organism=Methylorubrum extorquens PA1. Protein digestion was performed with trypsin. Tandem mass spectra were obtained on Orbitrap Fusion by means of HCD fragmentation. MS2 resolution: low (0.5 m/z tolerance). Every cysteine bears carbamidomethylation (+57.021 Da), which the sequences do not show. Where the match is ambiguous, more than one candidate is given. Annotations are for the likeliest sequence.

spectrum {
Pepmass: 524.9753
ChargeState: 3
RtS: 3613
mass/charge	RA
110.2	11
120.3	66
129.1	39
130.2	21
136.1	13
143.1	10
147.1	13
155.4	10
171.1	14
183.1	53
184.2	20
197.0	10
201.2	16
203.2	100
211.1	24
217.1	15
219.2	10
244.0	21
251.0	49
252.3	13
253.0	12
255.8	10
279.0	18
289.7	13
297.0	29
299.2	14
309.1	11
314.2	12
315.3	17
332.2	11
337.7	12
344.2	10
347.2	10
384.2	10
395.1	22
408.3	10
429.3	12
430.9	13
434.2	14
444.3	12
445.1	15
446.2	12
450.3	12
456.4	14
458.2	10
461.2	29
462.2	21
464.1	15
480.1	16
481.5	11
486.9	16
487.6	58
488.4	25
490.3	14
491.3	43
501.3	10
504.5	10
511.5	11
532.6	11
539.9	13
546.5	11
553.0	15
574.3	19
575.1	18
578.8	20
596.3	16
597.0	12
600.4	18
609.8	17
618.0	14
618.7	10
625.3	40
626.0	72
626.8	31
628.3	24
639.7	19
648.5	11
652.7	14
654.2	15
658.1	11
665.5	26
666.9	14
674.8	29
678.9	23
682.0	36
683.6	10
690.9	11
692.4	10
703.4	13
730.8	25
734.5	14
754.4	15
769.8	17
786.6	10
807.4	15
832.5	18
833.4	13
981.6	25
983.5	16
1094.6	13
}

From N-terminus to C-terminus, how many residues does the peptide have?
It has 15 residues.

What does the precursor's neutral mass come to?
From (m/z − 1.00728) × 3 we get 1571.904 Da.

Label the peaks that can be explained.
m/z 110.2: immonium H
m/z 129.1: y1-H2O
m/z 147.1: y1
m/z 183.1: a2
m/z 211.1: b2
m/z 487.6: y14 3+ or y4
m/z 491.3: b10-H2O 2+
m/z 574.3: y5
m/z 597.0: y11 2+
m/z 625.3: y12 2+
m/z 665.5: b13 2+
m/z 682.0: y13 2+

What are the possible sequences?
LPIGVGIHLVSDQPK - 0.99

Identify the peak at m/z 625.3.
The peak at m/z 625.3 is y12 2+: the last 12 residues (GVGIHLVSDQPK), charge 2+.

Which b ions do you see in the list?
b2 and b13.

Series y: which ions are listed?
y1, y5, y11, y12 and y13.